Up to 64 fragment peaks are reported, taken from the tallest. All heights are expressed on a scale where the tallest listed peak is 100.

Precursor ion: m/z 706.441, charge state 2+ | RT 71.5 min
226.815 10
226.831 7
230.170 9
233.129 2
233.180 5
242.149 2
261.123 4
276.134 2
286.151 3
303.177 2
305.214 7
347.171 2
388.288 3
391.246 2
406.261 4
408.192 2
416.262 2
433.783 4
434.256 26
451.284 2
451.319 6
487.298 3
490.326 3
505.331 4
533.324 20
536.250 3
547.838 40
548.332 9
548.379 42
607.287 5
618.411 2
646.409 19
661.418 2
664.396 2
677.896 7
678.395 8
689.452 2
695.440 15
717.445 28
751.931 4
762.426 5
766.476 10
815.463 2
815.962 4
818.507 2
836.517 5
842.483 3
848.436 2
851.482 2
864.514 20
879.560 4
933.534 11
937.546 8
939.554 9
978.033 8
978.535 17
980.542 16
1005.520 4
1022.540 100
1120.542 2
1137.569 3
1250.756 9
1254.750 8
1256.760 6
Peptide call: [+304.2071]-EVIAFPK[+304.2071], probability 0.99
Modifications: a TMTpro tag on the N-terminus and a TMTpro tag on K7
Molecular formula: C55[13C]14H112N10[15N]4O16
Theoretical neutral mass: 1410.8732 Da
Share of listed intensity explained: 29%
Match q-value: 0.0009
Order taken from the database: none
Peak identities:
ion	m/z
whole tag	305.214
a1	406.261
b1	434.256
y1	451.319
a2	505.331
b2	533.324
a3	618.411
b3	646.409
a4	689.452
y3	695.440
b4	717.445
y4	766.476
a5	836.517
b5	864.514
y5	879.560
Likely co-fragmented peptide: [+304.2071]-EK[+304.2071]LDPYFQALQR (3+, m/z 706.07): y2 303.177, y3 416.262, y4 487.298, y6 762.426, y8 1022.540, y9 1137.569

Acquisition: The specimen is from Bdellovibrio bacteriovorus HD100. Recorded for this sample: strain: HD100 and K-12 MG1655; material: cell pellet; genotype: wild type; medium: Ca/HEPES buffer. Protease: trypsin. Instrument: Orbitrap Fusion Lumos.